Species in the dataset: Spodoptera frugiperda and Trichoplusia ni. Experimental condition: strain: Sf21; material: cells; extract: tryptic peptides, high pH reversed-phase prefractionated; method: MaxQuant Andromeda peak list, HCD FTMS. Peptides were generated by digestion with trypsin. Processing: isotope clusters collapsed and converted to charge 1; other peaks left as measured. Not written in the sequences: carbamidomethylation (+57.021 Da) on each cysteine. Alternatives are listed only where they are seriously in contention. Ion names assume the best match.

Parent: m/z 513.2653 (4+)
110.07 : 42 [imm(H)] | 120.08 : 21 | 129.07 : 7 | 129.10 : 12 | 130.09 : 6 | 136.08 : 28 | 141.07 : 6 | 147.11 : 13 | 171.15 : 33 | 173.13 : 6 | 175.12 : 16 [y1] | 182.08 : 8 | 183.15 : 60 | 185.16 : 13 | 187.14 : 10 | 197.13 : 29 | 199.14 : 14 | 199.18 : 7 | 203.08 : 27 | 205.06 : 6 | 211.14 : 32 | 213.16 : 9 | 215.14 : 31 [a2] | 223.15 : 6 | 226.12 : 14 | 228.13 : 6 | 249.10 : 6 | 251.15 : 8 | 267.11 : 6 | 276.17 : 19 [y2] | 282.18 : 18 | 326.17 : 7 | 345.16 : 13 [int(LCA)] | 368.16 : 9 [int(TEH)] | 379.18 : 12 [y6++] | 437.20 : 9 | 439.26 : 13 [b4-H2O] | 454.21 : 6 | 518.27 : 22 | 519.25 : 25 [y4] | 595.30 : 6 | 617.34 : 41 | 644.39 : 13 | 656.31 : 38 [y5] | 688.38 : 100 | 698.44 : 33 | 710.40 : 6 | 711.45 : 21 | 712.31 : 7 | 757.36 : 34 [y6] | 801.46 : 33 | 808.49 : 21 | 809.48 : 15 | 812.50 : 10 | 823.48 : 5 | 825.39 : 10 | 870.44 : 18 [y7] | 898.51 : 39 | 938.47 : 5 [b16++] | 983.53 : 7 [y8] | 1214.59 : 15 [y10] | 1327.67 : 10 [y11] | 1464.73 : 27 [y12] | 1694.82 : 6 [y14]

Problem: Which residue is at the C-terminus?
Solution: R, arginine.

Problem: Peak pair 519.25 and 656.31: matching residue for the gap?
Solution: A difference of 137.06 is observed; it matches histidine (H), residue mass 137.06.

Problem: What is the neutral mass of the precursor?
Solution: In daltons, 2049.032, from (m/z − 1.00728) × 4.

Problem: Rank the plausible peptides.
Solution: ELLTEHLCALITHNETR, probability 0.99

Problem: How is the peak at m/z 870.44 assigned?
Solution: The ion observed at m/z 870.44 is y7. It represents the last 7 residues (ITHNETR), charge 1+.

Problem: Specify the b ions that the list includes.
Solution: b16.